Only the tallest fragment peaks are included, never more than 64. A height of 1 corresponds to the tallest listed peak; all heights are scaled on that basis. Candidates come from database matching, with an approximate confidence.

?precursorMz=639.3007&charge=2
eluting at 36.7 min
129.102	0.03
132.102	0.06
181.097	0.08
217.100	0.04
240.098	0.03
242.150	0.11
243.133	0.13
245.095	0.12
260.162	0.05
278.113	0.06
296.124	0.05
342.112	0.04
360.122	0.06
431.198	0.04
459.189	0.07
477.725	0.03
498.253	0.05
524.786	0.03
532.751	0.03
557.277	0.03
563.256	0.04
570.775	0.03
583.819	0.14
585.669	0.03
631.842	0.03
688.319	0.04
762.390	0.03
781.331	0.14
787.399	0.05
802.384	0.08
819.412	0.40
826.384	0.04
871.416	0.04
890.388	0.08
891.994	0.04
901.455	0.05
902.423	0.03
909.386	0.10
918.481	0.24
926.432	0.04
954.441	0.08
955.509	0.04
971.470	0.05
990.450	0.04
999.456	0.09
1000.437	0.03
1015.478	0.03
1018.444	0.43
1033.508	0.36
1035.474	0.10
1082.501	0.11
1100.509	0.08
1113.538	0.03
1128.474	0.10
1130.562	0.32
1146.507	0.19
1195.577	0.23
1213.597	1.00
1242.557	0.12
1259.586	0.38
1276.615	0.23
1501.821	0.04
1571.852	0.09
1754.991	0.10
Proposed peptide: M[+15.9949]PDVGRSMQQL (99%)
Formula: C51H88N16O18S2 | Precursor error: -2.8 ppm | Share of listed intensity explained: 48% | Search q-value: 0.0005 | Protein match: Probable E3 ubiquitin-protein ligase HERC4 (HERC4, Q5GLZ8) | Organism: Homo sapiens | Precursor neutral mass: 1276.587 Da
What each peak is: {"1018.44": "b9", "819.41": "y7", "1033.51": "y9", "1130.56": "y10", "918.48": "y8", "1146.51": "b10", "243.13": "y2-NH3", "245.10": "b2", "1082.50": "b10-CH4SO", "242.15": "y2-H2O", "181.10": "b2-CH4SO", "802.38": "y7-NH3", "890.39": "b8", "954.44": "b9-CH4SO", "459.19": "b4", "132.10": "y1", "360.12": "b3", "901.46": "y8-NH3", "260.16": "y2", "296.12": "b3-CH4SO", "217.10": "a2", "342.11": "b3-H2O", "826.38": "b8-CH4SO", "990.45": "a9", "431.20": "a4", "557.28": "y10-NH3++", "1000.44": "b9-H2O", "1113.54": "y10-NH3", "762.39": "y6"}

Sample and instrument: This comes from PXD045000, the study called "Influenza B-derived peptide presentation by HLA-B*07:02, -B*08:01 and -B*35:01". Sample source (organism): Homo sapiens. Experimental condition: strain: C1R.B*07:02; material: B-lymphoblastoid cells; genotype: transfected with HLA-B*07:02; treatment: uninfected; extract: HLA class I peptides immunopurified with W6/32 antibody; fraction: pool 7. Protease treatment was omitted before the peptides were measured. The mass spectrometer used for acquisition was Q Exactive.